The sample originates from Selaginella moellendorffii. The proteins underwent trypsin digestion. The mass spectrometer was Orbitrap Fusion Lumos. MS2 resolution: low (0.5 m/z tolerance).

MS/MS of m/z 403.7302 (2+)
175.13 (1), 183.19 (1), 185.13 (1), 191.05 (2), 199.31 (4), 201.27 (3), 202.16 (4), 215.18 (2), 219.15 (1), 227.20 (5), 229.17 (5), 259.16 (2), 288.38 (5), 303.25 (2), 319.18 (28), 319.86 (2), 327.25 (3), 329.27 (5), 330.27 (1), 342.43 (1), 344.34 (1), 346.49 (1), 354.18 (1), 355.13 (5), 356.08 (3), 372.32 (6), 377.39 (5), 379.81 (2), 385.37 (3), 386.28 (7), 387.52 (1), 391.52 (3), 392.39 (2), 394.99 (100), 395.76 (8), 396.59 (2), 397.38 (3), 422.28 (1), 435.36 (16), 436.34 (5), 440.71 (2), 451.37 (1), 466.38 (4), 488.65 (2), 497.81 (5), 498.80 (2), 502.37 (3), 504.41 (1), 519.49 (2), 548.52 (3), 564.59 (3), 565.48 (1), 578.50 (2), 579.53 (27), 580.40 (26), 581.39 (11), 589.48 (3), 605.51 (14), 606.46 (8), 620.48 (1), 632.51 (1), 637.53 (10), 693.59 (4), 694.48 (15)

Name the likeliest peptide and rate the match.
{"SNGLFLR": "98%"}

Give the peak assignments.
202.16 b2, 288.38 y2, 372.32 b4, 394.99 parent-H2O++, 435.36 y3, 436.34 y3 13C, 502.37 b5-NH3, 548.52 y4, 605.51 y5

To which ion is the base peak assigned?
Ion: parent-H2O++. m/z: 394.99. Corresponds to the whole peptide after loss of water.

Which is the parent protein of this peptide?
TMPIT-like protein (SELMODRAFT_227886, D8RE29), residues 149 to 155; the same sequence is also encoded elsewhere (other genes: 1).

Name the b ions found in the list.
b2 and b4.